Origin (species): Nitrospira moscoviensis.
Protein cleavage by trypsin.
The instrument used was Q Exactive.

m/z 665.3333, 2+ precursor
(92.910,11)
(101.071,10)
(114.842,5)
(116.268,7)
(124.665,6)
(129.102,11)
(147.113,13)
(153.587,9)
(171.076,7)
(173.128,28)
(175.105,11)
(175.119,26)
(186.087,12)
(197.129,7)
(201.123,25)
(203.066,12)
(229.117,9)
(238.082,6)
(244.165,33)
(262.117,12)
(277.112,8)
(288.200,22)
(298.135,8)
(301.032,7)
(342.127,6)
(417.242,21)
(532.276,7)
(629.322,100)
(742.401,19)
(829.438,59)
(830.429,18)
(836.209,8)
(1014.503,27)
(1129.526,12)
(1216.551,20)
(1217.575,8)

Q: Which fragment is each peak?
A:
101.071	imm Q
173.128	a2
175.119	y1
186.087	GQ internal
201.123	b2
203.066	SD internal
288.200	y2
298.135	b3-18
342.127	PDE internal
417.242	y3
532.276	y4
629.322	y5
742.401	y6
829.438	y7
1014.503	y9
1129.526	y10
1216.551	y11

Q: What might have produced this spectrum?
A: ISDGQSLPDELR
Match probability: 99%